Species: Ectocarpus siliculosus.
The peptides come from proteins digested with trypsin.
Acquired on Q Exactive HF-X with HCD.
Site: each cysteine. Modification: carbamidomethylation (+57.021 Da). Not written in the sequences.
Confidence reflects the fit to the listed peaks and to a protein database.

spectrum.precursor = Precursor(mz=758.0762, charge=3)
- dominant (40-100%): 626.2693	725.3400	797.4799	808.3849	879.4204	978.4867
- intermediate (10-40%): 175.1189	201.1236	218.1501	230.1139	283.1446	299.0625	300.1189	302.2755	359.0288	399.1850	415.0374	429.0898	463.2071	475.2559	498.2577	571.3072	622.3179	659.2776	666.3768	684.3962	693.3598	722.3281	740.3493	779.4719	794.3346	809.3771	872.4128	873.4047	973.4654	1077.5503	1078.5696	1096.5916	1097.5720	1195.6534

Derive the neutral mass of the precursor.
Taking the proton mass 1.00728 off the m/z and then multiplying by 3 gives 2271.207 Da.

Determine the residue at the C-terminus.
K = lysine.

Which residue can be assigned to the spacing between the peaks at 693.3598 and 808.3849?
The match is aspartate (D): gap 115.0251, residue mass 115.0269.

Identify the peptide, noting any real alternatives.
TAGVEIILPSDVVVADAFAADAK (99%)

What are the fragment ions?
201.12 → y2-NH3
218.15 → y2
230.11 → b3
300.12 → PSD internal
399.19 → PSDV internal
475.26 → y5
498.26 → PSDVV internal
571.31 → b6
622.32 → y6
666.38 → b7-H2O
684.40 → b7
693.36 → y7
779.47 → b8-H2O
797.48 → b8
808.38 → y8
879.42 → y9
978.49 → y10
1077.55 → y11
1078.57 → b11-H2O
1096.59 → b11
1195.65 → b12